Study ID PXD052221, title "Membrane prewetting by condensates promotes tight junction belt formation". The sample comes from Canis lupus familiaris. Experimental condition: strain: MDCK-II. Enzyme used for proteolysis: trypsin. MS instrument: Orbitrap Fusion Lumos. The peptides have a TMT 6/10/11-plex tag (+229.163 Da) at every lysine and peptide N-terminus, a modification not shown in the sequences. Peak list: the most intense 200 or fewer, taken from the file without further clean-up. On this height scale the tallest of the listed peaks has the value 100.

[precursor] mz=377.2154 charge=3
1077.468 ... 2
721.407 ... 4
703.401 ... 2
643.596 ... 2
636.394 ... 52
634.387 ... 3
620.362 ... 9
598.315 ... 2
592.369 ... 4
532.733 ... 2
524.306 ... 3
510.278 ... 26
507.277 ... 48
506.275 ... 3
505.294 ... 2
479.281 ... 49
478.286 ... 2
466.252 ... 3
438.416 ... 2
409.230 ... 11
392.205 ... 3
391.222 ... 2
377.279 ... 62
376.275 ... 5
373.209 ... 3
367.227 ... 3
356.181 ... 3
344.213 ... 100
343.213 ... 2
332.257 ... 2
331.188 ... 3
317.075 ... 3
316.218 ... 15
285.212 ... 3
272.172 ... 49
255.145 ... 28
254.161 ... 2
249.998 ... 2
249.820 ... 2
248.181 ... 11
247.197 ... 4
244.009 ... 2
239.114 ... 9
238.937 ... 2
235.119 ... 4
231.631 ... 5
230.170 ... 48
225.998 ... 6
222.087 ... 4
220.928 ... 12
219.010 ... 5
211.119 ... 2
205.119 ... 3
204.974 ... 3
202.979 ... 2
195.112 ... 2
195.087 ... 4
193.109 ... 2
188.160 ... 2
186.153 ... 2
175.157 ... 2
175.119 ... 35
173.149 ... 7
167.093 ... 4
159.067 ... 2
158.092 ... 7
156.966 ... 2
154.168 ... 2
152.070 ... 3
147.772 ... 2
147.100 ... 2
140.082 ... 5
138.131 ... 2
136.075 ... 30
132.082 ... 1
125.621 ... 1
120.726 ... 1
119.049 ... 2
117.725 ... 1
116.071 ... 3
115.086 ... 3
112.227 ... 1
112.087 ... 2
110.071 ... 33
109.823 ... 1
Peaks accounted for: 175.119 = y1 +R, 272.172 = y2 +P, 409.230 = y3 +H, 205.119 = y3^2, 510.278 = y4 +T, 344.213 = b1 +N, 507.277 = b2 +Y, 620.362 = b3 +I, 721.407 = b4 +T, 158.092 = y1-NH3, 254.161 = y2-H2O, 255.145 = y2-NH3, 391.222 = y3-H2O, 392.205 = y3-NH3, 703.401 = b4-H2O, 316.218 = a1, 479.281 = a2, 592.369 = a3, 211.119 = int TH-CO, 235.119 = int HP, 239.114 = int TH, 110.071 = immonium H, 112.087 = immonium R-NH3, 136.075 = immonium Y, 230.170 = tag ion
Suggested sequence: NYITHPR
Match confidence: 99%
Not ruled out: none found
Elemental formula: C48[13C]4H81N14[15N]O13 | Monoisotopic mass: 1128.6243 Da | Mass error: +0.1 ppm | Intensity explained: 64% | Stretches of unproven order: none